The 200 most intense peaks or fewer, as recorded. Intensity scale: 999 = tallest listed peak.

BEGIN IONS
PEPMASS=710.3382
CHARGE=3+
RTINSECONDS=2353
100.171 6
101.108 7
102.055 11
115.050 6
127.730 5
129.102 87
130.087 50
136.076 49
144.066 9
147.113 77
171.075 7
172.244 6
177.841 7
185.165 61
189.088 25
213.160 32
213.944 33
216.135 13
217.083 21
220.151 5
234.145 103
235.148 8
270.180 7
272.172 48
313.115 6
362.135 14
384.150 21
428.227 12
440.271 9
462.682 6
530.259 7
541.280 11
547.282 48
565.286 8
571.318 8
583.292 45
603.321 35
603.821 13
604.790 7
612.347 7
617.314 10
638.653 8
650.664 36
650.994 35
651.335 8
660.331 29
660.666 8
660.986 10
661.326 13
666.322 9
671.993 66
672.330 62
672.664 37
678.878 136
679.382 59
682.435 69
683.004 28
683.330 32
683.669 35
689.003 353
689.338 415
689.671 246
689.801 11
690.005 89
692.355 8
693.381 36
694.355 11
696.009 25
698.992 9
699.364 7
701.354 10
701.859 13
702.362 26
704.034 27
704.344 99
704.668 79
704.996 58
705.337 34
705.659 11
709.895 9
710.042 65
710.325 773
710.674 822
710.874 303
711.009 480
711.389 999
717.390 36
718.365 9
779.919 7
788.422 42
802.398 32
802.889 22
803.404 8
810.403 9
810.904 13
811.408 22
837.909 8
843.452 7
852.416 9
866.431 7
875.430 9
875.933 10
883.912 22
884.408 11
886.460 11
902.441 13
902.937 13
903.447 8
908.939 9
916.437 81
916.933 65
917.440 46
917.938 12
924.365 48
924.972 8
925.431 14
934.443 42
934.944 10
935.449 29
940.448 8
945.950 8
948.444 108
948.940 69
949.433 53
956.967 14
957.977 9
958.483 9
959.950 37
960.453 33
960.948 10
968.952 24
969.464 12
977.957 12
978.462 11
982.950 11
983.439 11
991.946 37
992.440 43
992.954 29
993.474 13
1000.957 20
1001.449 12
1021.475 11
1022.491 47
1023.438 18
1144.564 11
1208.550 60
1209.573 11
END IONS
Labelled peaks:
101.108,immonium K
102.055,immonium E
129.102,y1-H2O
130.087,y1-NH3
136.076,immonium Y
147.113,y1
189.088,a2
216.135,y2-H2O
217.083,b2
234.145,y2
235.148,y2 isotope
362.135,b3-H2O
462.682,b8^2
571.318,y11-CH4SO^2
603.321,y11^2
603.821,y11^2 isotope
671.993,y18^3
672.330,y18^3 isotope
672.664,y18^3 2nd isotope
689.003,prec-CH4SO^3
689.338,prec-CH4SO^3 isotope
689.671,prec-CH4SO^3 2nd isotope
690.005,prec-CH4SO^3 3rd isotope
704.344,prec-H2O^3
704.668,prec-NH3^3
802.398,y15-NH3^2
810.403,b15^2
810.904,y15^2
811.408,y15^2 isotope
866.431,y16-H2O^2
875.430,y16^2
875.933,y16^2 isotope
883.912,b16^2
884.408,b16^2 isotope
924.365,b8
948.444,b17^2
948.940,b17^2 isotope
949.433,b17^2 2nd isotope
956.967,y17^2
982.950,b18-H2O^2
983.439,b18-NH3^2
991.946,b18^2
992.440,b18^2 isotope
993.474,y9
1023.438,b9
Assignment: DTYEGSRDVLAARANM[Oxidation]ESK, high, 99%
Modifications: oxidation on M16
Theoretical neutral mass: 2127.9855 Da
Matched intensity: 31%
Bonds covered: 11 of 18
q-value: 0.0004
Species: Mus musculus

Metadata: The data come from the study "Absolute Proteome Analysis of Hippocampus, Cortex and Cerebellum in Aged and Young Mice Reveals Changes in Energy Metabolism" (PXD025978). Species of origin: Mus musculus. Conditions of this sample: strain: C57BL/10J; extract: SDS lysate, MED FASP LysC and trypsin digest. Protease for the digest: trypsin. The mass spectrometer used was Q Exactive HF, with HCD as the fragmentation method.